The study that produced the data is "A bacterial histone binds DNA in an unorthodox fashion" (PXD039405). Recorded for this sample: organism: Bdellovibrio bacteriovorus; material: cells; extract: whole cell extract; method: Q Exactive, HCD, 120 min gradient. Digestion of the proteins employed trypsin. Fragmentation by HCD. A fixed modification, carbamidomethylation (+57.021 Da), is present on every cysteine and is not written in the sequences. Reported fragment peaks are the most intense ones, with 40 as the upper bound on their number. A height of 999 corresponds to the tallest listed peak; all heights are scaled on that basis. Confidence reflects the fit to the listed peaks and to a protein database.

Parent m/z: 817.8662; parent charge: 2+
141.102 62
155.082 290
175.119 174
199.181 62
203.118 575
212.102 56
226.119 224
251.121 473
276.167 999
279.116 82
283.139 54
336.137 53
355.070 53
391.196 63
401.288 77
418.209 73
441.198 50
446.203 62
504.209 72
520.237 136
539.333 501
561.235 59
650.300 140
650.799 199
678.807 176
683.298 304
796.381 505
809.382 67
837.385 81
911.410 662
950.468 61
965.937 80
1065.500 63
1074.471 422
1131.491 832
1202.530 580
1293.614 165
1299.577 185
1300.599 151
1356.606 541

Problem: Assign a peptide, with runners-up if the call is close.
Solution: FMGPAGYDLYEDTR (very likely)

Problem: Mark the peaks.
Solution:
  155.082 int(GP)
  175.119 y1
  226.119 int(GPA)
  251.121 a2
  276.167 y2
  279.116 b2
  283.139 int(GPAG)
  336.137 b3
  391.196 y3
  504.209 int(PAGYD)
  520.237 y4
  650.300 y11(2+)
  650.799 y11(2+)+i
  678.807 y12(2+)
  683.298 y5
  796.381 y6
  911.410 y7
  1074.471 y8
  1131.491 y9
  1202.530 y10
  1299.577 y11
  1356.606 y12
Likely co-fragmented peptide: QTIDLDINEQSFGR/2 at m/z 818.40, with y7 837.385, y8 950.468, y9 1065.500, y11 1293.614